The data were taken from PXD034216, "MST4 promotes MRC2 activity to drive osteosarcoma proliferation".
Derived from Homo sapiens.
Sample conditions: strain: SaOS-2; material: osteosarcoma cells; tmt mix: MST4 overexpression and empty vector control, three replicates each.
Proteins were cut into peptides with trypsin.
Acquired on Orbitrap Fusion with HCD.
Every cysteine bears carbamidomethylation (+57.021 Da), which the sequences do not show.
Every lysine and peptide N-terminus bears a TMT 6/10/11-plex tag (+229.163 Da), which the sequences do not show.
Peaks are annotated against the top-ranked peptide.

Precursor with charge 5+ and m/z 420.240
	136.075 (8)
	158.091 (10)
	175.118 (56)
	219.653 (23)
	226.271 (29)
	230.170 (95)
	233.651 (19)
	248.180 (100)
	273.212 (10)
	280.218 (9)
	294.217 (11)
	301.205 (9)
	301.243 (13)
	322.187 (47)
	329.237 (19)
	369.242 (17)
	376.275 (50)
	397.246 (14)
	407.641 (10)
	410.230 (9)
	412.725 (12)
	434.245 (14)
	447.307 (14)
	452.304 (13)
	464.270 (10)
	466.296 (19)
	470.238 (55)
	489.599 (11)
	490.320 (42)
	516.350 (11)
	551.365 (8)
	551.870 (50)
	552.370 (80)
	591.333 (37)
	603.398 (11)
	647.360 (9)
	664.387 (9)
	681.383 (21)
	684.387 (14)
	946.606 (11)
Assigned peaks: 230.170 is tag ion; 233.651 is b2++; 301.243 is a1; 329.237 is b1; 376.275 is y1; 410.230 is b6+++; 466.296 is b2; 490.320 is y2; 603.398 is y3
ID: VHEM(+15.99)EKEHLNK 0.99
Calculated mass: 2096.1657 Da
Intensity explained: 27%
From protein: Kinesin-1 heavy chain (KIF5B, P33176)
Protein's organism: Homo sapiens
Measured neutral mass: 2096.164 Da
Residues the ladder does not order: E3-K6, E7-H8